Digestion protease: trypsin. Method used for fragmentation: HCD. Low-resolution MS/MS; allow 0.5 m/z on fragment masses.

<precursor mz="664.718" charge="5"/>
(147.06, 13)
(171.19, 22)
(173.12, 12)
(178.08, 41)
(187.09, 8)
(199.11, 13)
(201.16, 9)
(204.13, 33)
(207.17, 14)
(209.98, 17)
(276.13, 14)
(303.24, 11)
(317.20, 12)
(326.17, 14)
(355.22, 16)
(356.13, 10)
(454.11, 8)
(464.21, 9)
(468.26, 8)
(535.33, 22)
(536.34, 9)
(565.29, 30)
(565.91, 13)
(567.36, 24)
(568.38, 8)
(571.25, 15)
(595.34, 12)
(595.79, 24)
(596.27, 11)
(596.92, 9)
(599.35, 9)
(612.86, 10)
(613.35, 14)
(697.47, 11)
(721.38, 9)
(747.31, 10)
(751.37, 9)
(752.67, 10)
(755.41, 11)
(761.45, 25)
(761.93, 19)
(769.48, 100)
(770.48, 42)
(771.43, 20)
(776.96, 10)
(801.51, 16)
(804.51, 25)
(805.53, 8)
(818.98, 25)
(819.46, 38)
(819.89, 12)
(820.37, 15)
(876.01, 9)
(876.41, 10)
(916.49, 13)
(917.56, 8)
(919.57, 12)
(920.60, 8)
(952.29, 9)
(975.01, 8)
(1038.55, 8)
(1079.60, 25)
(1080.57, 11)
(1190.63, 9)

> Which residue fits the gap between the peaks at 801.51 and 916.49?
Measured gap 114.98 versus residue mass 115.03: a match to aspartate (D).

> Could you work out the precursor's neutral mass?
It comes to 3318.554 Da, via (m/z − 1.00728) × 5.

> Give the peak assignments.
147.06 = y1, 204.13 = y2, 317.20 = y3, 464.21 = y4, 535.33 = y5, 801.51 = y7, 916.49 = y8, 1079.60 = y9, 721.38 = y12²⁺, 199.11 = b2, 355.22 = b3, 178.08 = b3²⁺, 567.36 = b5, 769.48 = b7, 612.86 = b11²⁺, 761.45 = b14²⁺, 818.98 = b15²⁺, 876.41 = b16²⁺, 187.09 = y2-NH3, 171.19 = a2, 751.37 = b7-H2O or y19³⁺, 536.34 = y5 iso1, 568.38 = b5 iso1, 770.48 = b7 iso1, 917.56 = y8 iso1, 1080.57 = y9 iso1

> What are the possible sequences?
VVRPDSDLGERPAEDNQSFQYDHEAFLGK
Match probability: 99%

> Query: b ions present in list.
b2, b3, b5, b7, b11, b14, b15 and b16.

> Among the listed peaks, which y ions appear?
y1, y2, y3, y4, y5, y7, y8, y9 and y12.

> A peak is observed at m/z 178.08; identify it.
You are looking at b3²⁺ at m/z 178.08, which corresponds to the first 3 residues (VVR), charge 2+.